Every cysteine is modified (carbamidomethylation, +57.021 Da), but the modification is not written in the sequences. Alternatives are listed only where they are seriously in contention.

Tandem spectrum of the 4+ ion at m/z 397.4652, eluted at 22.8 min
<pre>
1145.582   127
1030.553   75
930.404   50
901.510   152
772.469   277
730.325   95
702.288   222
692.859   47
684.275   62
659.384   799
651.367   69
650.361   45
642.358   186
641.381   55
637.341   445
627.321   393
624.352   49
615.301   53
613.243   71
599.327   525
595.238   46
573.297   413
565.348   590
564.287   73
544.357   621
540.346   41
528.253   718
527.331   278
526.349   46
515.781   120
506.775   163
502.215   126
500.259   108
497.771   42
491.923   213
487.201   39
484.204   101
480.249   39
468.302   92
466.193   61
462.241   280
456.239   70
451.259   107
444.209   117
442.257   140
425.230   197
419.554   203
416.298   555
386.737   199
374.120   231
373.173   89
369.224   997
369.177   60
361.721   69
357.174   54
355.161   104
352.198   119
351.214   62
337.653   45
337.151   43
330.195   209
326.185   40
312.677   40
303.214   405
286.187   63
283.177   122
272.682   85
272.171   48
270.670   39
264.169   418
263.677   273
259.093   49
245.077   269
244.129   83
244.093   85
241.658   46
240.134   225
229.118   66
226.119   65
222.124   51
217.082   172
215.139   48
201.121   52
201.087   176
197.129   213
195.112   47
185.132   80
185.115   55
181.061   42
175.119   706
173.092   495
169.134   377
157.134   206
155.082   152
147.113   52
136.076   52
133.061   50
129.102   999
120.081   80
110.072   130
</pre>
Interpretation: IAEKDEELDQLKR (high, 99%)
Chemical formula: C67H115N19O25 | Explained intensity: 52%
Marked peaks: y1 at 175.119, y2 at 303.214, y3 at 416.298, y4 at 544.357, y4^2+ at 272.682, y5 at 659.384, y5^2+ at 330.195, y6 at 772.469, y6^2+ at 386.737, y7 at 901.510, y7^2+ at 451.259, y8 at 1030.553, y8^2+ at 515.781, y9 at 1145.582, y9^2+ at 573.297, y10^2+ at 637.341, y10^3+ at 425.230, y12^3+ at 491.923, y2-NH3 at 286.187, y4-H2O at 526.349, y4-NH3 at 527.331, y4-NH3^2+ at 264.169, y5-NH3 at 642.358, y7-H2O^2+ at 442.257, y8-H2O^2+ at 506.775, y9-H2O^2+ at 564.287, y11-H2O^2+ at 692.859, a2 at 157.134, int. AE-CO at 173.092, int. AE at 201.087, int. DE-CO at 217.082, int. LD at 229.118, int. DQ at 244.093, int. KD at 244.129, int. DE at 245.077, int. EE at 259.093, int. EKD-H2O at 355.161, int. LDQ at 357.174, int. EKD at 373.173, int. DEE at 374.120, int. AEKD at 444.209, int. DEEL at 487.201, int. EKDE at 502.215

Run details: Spectra were acquired by HCD fragmentation. Origin: chemical peptide synthesis.